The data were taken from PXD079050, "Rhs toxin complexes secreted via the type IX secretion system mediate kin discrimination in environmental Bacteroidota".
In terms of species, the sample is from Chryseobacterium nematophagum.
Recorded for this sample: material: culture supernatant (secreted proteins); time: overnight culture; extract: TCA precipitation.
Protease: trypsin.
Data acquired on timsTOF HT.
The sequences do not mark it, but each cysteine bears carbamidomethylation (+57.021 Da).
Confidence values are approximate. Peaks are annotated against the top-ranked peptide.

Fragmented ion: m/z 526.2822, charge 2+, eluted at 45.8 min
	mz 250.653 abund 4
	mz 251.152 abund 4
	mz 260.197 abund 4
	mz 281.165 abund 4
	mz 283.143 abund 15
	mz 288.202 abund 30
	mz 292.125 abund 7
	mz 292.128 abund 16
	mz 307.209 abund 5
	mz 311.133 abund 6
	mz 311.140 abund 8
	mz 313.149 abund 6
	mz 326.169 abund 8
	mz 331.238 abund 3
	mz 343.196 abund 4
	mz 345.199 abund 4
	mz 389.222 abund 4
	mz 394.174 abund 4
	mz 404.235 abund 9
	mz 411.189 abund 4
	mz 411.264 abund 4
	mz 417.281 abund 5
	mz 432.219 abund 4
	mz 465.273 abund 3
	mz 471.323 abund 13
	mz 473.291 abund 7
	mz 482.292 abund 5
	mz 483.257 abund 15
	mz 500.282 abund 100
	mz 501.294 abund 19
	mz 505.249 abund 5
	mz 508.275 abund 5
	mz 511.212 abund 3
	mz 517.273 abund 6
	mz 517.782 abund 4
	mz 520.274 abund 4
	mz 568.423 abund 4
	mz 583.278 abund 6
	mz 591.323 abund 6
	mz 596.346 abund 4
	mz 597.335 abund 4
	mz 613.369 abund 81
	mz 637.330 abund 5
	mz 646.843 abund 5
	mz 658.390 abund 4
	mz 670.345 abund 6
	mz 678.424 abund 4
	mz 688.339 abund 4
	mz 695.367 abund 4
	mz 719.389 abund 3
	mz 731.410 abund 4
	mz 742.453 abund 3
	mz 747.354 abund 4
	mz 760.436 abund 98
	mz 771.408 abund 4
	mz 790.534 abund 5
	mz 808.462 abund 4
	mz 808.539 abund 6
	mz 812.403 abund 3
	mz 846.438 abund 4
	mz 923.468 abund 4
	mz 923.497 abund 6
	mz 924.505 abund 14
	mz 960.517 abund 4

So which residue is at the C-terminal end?
Arginine (R).

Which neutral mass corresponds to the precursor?
1050.550 Da, found by subtracting 1.00728 from the m/z and multiplying the difference by 2.

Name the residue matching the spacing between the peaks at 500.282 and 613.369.
The observed gap, 113.087, agrees with the residue mass of leucine or isoleucine (L/I), 113.084.

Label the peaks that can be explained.
y(2) +IR	288.202
y(4) +PD	500.282
y(5) +L	613.369
y(6) +F	760.436
y(7) +Y	923.497
b(3) +GAY	292.128
y(4)-NH3	483.257
y(5)-NH3	596.346
precursor-H2O^2+	517.273
int. YF-CO	283.143
int. YF	311.140
int. LPD	326.169

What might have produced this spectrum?
GAYFLPDIR (confidence 99%)

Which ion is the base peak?
The ion y(4) accounts for m/z 500.282: the last 4 residues (PDIR), charge 1+.